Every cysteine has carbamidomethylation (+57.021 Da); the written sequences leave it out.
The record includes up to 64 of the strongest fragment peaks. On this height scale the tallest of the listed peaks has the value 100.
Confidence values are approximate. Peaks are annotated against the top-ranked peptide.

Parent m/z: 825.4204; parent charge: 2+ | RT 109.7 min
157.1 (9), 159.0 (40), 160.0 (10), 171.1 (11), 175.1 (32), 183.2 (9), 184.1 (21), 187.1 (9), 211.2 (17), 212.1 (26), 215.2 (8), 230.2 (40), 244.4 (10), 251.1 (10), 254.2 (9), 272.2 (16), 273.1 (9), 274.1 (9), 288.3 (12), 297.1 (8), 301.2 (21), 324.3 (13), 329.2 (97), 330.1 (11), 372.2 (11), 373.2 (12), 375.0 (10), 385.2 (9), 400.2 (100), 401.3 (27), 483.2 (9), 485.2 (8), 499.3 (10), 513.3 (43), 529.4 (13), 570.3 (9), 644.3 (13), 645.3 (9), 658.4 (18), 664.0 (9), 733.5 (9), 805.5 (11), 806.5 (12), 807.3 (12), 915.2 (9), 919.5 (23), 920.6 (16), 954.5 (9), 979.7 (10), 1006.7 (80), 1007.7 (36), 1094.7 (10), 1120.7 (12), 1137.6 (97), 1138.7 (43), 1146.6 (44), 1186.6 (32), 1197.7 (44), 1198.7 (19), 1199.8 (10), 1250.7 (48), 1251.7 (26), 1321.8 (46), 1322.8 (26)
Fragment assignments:
157.1	y1-H2O
175.1	y1
212.1	b3-H2O
230.2	b3
288.3	y2
301.2	a4
329.2	b4
372.2	a5
400.2	b5
485.2	a6
513.3	b6
529.4	y4
644.3	b7
658.4	y5
805.5	y6
919.5	y7
920.6	y7 13C
1006.7	y8
1007.7	y8 13C
1137.6	y9
1138.7	y9 13C
1250.7	y10
1251.7	y10 13C
1321.8	y11
1322.8	y11 13C
Ranking:
1) (fo)-GSGVALMSNFEQLLR - 85%
Modifications: formylation on the N-terminus | Chemical formula: C71H116N20O23S | Error: +1.2 ppm | Backbone bonds with an ion: 11 of 14 | From protein: Trimeric intracellular cation channel type A (TMEM38A, Q9H6F2) | Neutral mass: 1648.826 Da | Residues whose order the peaks leave open: G1-G3, Q12-L13

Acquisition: Organism of origin: Homo sapiens. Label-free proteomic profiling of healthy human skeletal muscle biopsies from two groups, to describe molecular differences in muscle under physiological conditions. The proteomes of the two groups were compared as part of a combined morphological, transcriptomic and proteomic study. Sample details: material: skeletal muscle biopsy; clinical group: healthy (no neuromuscular disorder); extract: whole tissue protein lysate, tryptic digest. Digestion protease: trypsin. The spectra come from Orbitrap Fusion Lumos, and fragmentation was by HCD. Fragment tolerance: 0.5 m/z.